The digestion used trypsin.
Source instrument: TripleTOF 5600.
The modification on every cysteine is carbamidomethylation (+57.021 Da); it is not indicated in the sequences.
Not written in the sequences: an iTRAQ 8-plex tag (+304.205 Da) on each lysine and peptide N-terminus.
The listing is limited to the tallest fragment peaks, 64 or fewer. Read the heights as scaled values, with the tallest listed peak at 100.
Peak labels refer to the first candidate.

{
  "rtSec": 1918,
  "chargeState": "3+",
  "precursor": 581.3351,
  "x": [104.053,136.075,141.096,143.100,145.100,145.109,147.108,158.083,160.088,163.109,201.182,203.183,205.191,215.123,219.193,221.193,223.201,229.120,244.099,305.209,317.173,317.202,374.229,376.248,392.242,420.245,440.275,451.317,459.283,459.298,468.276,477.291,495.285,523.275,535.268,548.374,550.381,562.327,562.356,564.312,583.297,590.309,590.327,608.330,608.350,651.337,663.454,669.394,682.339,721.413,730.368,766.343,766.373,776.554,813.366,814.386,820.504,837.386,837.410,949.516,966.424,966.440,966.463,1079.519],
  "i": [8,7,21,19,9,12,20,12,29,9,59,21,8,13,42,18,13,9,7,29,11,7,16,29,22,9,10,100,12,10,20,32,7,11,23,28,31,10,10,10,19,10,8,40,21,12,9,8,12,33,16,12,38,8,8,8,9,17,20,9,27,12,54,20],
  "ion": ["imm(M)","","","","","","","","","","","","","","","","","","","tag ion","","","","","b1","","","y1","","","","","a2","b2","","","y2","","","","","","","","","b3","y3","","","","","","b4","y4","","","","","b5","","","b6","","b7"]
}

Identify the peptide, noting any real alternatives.
SMQDAELLVK
Estimated confidence: 99%

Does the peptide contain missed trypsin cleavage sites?
Zero missed sites.

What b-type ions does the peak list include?
b1, b2, b3, b4, b5, b6 and b7.

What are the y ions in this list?
y1, y2, y3 and y4.

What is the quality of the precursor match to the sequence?
The error is -4.0 ppm, given a calculated m/z of 581.3375.